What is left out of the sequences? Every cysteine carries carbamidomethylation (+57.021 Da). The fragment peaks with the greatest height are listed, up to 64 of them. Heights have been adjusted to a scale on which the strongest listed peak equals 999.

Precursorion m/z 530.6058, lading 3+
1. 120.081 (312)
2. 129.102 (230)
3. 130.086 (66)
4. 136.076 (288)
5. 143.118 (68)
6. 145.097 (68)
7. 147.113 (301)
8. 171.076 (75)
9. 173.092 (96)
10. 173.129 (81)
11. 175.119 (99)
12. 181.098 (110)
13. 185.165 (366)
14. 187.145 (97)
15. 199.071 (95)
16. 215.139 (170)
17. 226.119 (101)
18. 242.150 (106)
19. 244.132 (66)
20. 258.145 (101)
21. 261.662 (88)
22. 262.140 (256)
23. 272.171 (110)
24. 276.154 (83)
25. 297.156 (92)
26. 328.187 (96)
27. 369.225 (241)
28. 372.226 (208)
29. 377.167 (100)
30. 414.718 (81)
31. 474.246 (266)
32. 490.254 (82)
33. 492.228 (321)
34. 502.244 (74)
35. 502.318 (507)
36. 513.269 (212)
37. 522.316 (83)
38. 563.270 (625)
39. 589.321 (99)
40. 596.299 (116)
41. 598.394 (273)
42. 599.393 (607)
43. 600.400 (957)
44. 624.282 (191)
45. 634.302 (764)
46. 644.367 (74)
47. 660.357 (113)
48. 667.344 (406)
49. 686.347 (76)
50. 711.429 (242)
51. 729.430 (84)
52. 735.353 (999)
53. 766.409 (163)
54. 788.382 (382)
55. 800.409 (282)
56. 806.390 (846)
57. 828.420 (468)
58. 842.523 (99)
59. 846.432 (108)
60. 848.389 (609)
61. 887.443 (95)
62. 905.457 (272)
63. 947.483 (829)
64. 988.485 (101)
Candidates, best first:
1) AGIEAAATVATAASEEK | 0.99
Modified residues: none; Explained intensity: 40%; Cleavages seen: 10 of 16; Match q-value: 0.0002; Source protein: Nucleolar protein 12-like (LOC113494859, A0A7E5VLF4); Organism: Trichoplusia ni; Order not shown by the fragments: A1-I3, E4-A6, A7-T8, S14-E15
Assigned peaks: 147.113 = y1 +K | 276.154 = y2 +E | 492.228 = y4 +SE | 563.270 = y5 +A | 634.302 = y6 +A | 735.353 = y7 +T | 806.390 = y8 +A | 905.457 = y9 +V | 242.150 = b3 +AGI | 513.269 = b6 +EAA | 129.102 = y1-H2O | 130.086 = y1-NH3 | 258.145 = y2-H2O | 788.382 = y8-H2O | 887.443 = y9-H2O | 988.485 = y10-H2O | 667.344 = b8-H2O | 766.409 = b9-H2O | 226.119 = internal AAT-H2O | 244.132 = internal AAT

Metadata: The study covers Spodoptera frugiperda and Trichoplusia ni. Recorded for this sample: strain: High Five; material: cells; extract: tryptic peptides, high pH reversed-phase prefractionated; method: MaxQuant Andromeda peak list, HCD FTMS. Peptides were generated by digestion with trypsin. Note that fragments of known charge are reported as if singly charged.